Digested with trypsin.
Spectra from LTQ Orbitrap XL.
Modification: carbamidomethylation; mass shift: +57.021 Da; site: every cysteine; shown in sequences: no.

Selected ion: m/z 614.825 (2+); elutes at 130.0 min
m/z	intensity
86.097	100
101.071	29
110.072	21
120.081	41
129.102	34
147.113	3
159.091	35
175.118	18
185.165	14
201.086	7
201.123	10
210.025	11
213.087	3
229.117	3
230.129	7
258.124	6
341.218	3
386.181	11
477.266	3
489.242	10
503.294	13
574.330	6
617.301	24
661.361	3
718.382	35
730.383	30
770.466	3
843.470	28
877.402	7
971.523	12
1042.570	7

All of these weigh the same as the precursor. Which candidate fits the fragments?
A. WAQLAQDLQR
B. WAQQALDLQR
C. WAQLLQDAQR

C, that is, WAQLLQDAQR. b and y ions that find a matching peak: 7 for A, 6 for B and 9 for C.

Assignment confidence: firm
Assigned peaks: 175.118 = y1, 489.242 = y4, 617.301 = y5, 730.383 = y6, 843.470 = y7, 971.523 = y8, 1042.570 = y9, 258.124 = b2, 386.181 = b3, 477.266 = y8-H2O(2+), 230.129 = a2, 86.097 = imm L/I, 101.071 = imm Q, 159.091 = imm W